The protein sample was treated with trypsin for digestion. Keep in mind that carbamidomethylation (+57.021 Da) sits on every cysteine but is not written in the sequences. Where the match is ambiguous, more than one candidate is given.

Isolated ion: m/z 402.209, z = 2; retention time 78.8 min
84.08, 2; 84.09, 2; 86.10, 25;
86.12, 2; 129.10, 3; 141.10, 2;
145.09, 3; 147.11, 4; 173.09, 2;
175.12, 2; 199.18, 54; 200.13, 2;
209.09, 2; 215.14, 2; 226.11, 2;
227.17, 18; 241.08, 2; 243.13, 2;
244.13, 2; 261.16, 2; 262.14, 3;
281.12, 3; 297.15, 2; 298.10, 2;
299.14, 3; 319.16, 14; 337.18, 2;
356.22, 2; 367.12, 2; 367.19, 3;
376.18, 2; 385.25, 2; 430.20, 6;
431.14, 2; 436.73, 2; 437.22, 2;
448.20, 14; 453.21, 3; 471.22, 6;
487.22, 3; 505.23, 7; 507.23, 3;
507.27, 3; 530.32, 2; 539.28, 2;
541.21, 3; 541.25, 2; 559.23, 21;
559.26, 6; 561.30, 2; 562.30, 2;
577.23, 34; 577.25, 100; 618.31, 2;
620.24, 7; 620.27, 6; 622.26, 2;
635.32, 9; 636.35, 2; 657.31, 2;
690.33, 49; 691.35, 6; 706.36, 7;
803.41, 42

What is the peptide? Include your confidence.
{"LIEEGDK": "99%"}

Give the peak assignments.
577.25 -> y5, 199.18 -> a2, 690.33 -> y6, 803.41 -> prec, 86.10 -> Imm-L/I, 559.23 -> y5-H2O, 227.17 -> b2, 448.20 -> y4, 319.16 -> y3, 430.20 -> y4-H2O, 147.11 -> y1, 262.14 -> y2, 129.10 -> y1-H2O, 244.13 -> y2-H2O, 243.13 -> int IE, 431.14 -> int EEGD, 356.22 -> b3, 657.31 -> b6, 84.08 -> Imm-K-NH3, 215.14 -> int IE-CO